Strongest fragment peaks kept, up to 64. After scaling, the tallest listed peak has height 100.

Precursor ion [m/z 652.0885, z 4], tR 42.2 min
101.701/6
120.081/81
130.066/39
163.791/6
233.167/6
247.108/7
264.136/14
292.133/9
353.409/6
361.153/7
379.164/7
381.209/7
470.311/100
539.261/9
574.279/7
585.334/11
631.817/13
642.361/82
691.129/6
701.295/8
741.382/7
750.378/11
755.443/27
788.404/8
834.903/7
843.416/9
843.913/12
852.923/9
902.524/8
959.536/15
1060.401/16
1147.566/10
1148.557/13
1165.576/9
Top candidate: QYSPENPLHVPPWTGFIGDPVVR
Estimated confidence: very likely, 90%
Molecular formula: C122H177N31O33; Monoisotopic mass: 2604.3125 Da; Precursor error: +4.7 ppm; Share of listed intensity explained: 76%; Bonds covered: 10 of 22; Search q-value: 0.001; Measured neutral mass: 2604.325 Da; Order taken from the database: Q1-Y2, P4-V10, P12-T14, P20-R23
Fragment ions:
m/z 120.081: immonium F
m/z 264.136: a2
m/z 292.133: b2
m/z 361.153: b3-18
m/z 379.164: b3
m/z 470.311: y4
m/z 539.261: internal PPWTG
m/z 574.279: b10-18^2
m/z 585.334: y5
m/z 631.817: b11^2
m/z 642.361: y6
m/z 701.295: b6-18
m/z 755.443: y7
m/z 843.416: b15-18^2
m/z 843.913: b15-17^2
m/z 902.524: y8
m/z 959.536: y9
m/z 1147.566: b10-18
m/z 1148.557: b10-17
m/z 1165.576: b10

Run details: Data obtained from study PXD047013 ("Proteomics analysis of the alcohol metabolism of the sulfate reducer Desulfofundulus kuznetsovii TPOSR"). Taxon: Desulfofundulus sp. TPOSR. Conditions of this sample: strain: TPOSR (DSM 110707); genome: GCF_011393055.1; material: cells; time: mid-exponential phase. Protein cleavage by trypsin. The fragmentation method was HCD, and the measurements were made on Orbitrap Exploris 480.